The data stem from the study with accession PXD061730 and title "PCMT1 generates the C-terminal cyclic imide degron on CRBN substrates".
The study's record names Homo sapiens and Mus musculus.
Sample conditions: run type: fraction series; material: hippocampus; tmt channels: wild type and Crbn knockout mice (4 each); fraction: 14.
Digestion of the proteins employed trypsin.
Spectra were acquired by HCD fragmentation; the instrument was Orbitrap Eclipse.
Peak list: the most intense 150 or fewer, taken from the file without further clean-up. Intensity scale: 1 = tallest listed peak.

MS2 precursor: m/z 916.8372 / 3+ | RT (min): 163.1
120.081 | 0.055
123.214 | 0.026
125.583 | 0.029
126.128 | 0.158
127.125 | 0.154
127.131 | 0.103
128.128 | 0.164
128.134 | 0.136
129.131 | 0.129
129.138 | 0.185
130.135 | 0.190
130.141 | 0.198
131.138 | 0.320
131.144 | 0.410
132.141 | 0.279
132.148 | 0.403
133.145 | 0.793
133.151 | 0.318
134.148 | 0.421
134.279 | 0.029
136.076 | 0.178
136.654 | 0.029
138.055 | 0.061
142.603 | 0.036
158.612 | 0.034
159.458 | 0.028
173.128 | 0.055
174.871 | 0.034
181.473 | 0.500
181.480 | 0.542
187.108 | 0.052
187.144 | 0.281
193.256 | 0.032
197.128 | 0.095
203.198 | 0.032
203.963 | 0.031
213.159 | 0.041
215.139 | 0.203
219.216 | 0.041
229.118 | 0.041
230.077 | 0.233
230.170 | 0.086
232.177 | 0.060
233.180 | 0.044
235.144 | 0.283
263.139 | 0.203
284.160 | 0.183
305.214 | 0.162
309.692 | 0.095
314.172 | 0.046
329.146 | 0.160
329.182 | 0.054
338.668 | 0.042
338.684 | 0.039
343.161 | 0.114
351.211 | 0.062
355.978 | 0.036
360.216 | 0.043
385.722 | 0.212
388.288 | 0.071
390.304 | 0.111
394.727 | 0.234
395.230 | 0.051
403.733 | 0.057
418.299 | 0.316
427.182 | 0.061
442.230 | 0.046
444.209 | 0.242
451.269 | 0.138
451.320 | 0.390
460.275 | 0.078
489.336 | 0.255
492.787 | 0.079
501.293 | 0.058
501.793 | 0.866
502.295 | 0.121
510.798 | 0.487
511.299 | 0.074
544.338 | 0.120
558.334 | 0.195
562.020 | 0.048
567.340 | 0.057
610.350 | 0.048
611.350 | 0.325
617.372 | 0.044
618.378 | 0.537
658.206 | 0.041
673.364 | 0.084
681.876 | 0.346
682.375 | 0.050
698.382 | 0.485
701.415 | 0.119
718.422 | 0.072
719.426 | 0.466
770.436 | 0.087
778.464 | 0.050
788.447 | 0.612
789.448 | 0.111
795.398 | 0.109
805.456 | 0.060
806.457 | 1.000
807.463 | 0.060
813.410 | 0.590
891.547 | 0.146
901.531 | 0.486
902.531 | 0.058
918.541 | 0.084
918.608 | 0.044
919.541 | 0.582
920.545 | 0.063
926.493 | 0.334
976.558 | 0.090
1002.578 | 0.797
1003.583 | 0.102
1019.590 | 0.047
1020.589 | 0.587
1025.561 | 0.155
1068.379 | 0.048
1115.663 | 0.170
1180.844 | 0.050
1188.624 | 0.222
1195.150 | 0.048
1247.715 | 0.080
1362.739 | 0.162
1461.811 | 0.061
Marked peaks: 451.320 y(1); 611.350 y(2); 698.382 y(3); 813.410 y(4); 926.493 y(5); 1025.561 y(6); 1188.624 y(7); 418.299 b(1); 489.336 b(2); 618.378 b(3); 719.426 b(4); 806.457 b(5); 919.541 b(6); 1020.589 b(7); 1247.715 b(9); 1362.739 b(10); 1461.811 b(11); 795.398 y(4)-H2O; 701.415 b(4)-H2O; 788.447 b(5)-H2O; 901.531 b(6)-H2O; 1002.578 b(7)-H2O; 1115.663 b(8)-H2O; 390.304 a(1); 778.464 a(5); 891.547 a(6); 187.144 int(IT-CO); 197.128 int(IT-H2O); 213.159 int(VI); 215.139 int(IT); 229.118 int(ID); 230.077 int(ND); 235.144 int(VY-CO); 263.139 int(VY); 314.172 int(DVV); 329.146 int(NDV); 329.182 int(TIN); 343.161 int(IND); 442.230 int(INDV); 444.209 int(TIND); 136.076 immonium Y; 305.214 cleaved tag; 126.128 tag reporter; 127.125 tag reporter; 127.131 tag reporter; 128.128 tag reporter; 128.134 tag reporter; 129.131 tag reporter; 129.138 tag reporter; 130.135 tag reporter; 130.141 tag reporter; 131.138 tag reporter; 131.144 tag reporter; 132.141 tag reporter; 132.148 tag reporter; 133.145 tag reporter; 133.151 tag reporter; 134.148 tag reporter; 789.448 b(5)-H2O 13C; 807.463 b(5) 13C; 902.531 b(6)-H2O 13C; 920.545 b(6) 13C; 1003.583 b(7)-H2O 13C
Assignment: (+304.21)-IAETSITINDVVYVIDSC(+57.02)K(+304.21) 99%
Chemical formula: C109[13C]14H204N24[15N]4O39S | Calculated mass: 2747.4912 Da | Cleavages seen: 17 of 18 | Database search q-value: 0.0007 | Residues whose order the peaks leave open: I8-N9